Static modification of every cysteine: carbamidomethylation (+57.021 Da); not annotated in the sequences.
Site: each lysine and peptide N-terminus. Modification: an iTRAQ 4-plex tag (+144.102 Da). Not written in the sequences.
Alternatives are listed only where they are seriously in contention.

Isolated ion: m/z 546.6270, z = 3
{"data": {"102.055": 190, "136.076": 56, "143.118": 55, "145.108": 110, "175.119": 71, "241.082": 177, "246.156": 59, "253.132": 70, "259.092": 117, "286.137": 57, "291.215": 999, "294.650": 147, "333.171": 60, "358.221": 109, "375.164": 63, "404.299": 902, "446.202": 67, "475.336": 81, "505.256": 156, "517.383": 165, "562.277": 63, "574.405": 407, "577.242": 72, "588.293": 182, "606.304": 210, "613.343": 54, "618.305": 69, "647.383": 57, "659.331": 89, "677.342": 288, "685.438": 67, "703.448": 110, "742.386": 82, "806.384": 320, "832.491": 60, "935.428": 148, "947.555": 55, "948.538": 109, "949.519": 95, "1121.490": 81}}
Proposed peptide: VNM(ox)TAEEEGLLK
Confidence in the match: high, 99%
Also possible: none close
Mods: oxidation on M3 | Molecular formula: C64[13C]6H120N16[15N]2O24S | Theoretical neutral mass: 1636.8586 Da | Precursor mass error: +0.4 ppm | Share of listed intensity explained: 79% | Backbone bonds with an ion: 10 of 11 | Protein match: L-lactate dehydrogenase C chain (Ldhc, P00342) | Precursor neutral mass: 1636.859 Da | Order not fixed by the main ion series: V1-N2
Fragment ions: 291.22 (y1) | 404.30 (y2) | 517.38 (y3) | 574.41 (y4) | 703.45 (y5) | 832.49 (y6) | 358.22 (b2) | 505.26 (b3) | 606.30 (b4) | 677.34 (b5) | 806.38 (b6) | 935.43 (b7) | 1121.49 (b9) | 685.44 (y5-H2O) | 588.29 (b4-H2O) | 613.34 (b5-CH4SO) | 659.33 (b5-H2O) | 742.39 (b6-CH4SO) | 241.08 (internal EE-H2O) | 259.09 (internal EE) | 102.06 (Imm-E) | 145.11 (tag ion)

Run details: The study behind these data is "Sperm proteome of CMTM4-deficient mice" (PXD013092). The biological source of the sample is Mus musculus. The sample: material: sperm; itraq mix: Cmtm4 knockout and wild type. Digestion was done with trypsin. Acquisition instrument: Q Exactive.